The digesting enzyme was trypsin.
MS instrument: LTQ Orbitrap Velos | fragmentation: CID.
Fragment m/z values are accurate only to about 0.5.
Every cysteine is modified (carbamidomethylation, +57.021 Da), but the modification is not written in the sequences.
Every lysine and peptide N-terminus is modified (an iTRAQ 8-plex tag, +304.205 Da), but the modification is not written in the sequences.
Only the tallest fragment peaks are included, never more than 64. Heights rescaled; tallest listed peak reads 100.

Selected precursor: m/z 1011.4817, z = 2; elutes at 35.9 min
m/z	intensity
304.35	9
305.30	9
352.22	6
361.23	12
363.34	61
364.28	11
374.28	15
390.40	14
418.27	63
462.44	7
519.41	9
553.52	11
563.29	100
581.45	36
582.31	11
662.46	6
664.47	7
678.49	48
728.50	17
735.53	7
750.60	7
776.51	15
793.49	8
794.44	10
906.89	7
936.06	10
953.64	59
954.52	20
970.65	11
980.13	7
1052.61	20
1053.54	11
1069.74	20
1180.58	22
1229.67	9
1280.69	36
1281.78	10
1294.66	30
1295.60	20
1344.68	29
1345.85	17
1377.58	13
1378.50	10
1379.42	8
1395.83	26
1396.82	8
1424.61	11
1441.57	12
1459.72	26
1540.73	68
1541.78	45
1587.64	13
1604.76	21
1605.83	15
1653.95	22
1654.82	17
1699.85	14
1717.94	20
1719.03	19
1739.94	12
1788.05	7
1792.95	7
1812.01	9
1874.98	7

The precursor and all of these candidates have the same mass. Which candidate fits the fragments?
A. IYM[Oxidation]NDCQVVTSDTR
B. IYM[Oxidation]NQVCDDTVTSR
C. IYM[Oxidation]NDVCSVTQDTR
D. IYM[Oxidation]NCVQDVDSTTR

B fits best. Matches (b and y ions) = 9 for A, 19 for B, 8 for C and 11 for D.

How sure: firm, 99%
Interpreted peaks:
m/z 363.34: y3
m/z 364.28: y3 M+1
m/z 390.40: a1
m/z 418.27: b1
m/z 462.44: y4
m/z 553.52: a2
m/z 563.29: y5
m/z 581.45: b2
m/z 582.31: b2 M+1
m/z 678.49: y6
m/z 728.50: b3
m/z 776.51: y7-NH3
m/z 793.49: y7
m/z 953.64: y8 or b5-NH3
m/z 970.65: b5
m/z 1052.61: b6-NH3 or y9
m/z 1069.74: b6
m/z 1180.58: y10
m/z 1229.67: b7
m/z 1294.66: y11
m/z 1295.60: y11 M+1
m/z 1344.68: b8
m/z 1345.85: b8 M+1
m/z 1424.61: y12-NH3
m/z 1441.57: y12
m/z 1459.72: b9
m/z 1587.64: y13-NH3
m/z 1604.76: y13
m/z 1605.83: y13 M+1